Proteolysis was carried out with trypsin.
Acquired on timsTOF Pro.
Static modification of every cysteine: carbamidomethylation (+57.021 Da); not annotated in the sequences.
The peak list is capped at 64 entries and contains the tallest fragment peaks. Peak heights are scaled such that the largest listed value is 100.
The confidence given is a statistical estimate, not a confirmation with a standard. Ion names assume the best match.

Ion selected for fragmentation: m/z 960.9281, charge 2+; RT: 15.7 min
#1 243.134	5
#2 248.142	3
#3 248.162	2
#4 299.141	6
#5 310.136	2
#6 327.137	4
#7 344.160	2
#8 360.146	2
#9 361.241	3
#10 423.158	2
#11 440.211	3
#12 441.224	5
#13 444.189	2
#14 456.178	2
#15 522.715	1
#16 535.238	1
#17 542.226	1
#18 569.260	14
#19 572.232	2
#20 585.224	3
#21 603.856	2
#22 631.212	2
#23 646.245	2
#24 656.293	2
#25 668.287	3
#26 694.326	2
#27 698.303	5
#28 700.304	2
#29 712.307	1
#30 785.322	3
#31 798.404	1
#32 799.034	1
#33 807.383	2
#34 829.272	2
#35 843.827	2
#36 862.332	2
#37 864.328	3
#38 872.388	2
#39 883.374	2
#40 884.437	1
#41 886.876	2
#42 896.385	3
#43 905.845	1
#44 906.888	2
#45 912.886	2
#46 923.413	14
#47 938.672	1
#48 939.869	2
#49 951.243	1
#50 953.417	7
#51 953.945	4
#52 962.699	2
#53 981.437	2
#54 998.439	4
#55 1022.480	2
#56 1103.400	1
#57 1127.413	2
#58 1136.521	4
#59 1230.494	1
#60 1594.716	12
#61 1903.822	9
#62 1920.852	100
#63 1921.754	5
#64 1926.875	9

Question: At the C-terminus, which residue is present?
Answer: Lysine, K.

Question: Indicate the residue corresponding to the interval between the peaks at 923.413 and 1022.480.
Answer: The gap equals 99.067 and corresponds to valine (V), which has a residue mass of 99.068.

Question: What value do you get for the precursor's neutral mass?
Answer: A neutral mass of 1919.842 Da follows from (m/z − 1.00728) × 2.

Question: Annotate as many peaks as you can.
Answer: 248.162 y(2); 361.241 y(3); 923.413 y(8); 1022.480 y(9); 1136.521 y(10); 1594.716 y(14); 327.137 b(2); 440.211 b(3); 569.260 b(4); 698.303 b(5); 785.322 b(6); 998.439 b(8); 668.287 y(12)-NH3^2; 981.437 b(8)-NH3; 299.141 a(2); 1920.852 precursor; 535.238 internal YLEE

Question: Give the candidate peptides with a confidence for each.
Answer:
* YYLEESNVNDSDMLTK | 99%

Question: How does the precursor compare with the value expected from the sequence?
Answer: The mass error is -2.2 ppm, as the calculated m/z is 960.9302.